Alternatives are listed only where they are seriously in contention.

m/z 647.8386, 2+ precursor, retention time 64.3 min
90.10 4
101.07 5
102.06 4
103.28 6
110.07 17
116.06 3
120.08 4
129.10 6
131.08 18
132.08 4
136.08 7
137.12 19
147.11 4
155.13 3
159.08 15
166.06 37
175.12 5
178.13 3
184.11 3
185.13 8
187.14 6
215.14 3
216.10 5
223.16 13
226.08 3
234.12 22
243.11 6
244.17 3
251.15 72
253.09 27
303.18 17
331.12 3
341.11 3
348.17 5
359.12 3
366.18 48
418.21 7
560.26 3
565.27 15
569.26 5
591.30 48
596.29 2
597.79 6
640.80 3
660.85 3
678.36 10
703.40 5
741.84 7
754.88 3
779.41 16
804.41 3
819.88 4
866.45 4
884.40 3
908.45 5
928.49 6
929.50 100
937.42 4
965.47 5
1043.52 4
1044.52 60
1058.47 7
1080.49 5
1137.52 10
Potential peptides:
1) IHDPEYLIER[Label:13C(6)15N(4)] (99%)
Mods: a heavy SILAC label on R10; Share of listed intensity explained: 54%; Cleavages seen: 5 of 9; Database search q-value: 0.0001; From protein: Aspartate--tRNA ligase, cytoplasmic (AspRS, Q9XYM1); Organism: Drosophila melanogaster; Precursor neutral mass: 1293.663 Da; Residues whose order the peaks leave open: P4-E5, Y6-E9
Fragment ions:
immonium E 102.06
immonium H 110.07
immonium Y 136.08
y1 185.13
a2 223.16
b2 251.15
int. HD 253.09
b3-H2O 348.17
b3 366.18
y9^2 591.30
y5 703.40
y7 929.50
y8 1044.52

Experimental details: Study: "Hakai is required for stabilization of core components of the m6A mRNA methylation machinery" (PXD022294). The sample was obtained from Drosophila melanogaster. The proteins had been digested by trypsin. Run on Q Exactive Plus, fragmented with HCD.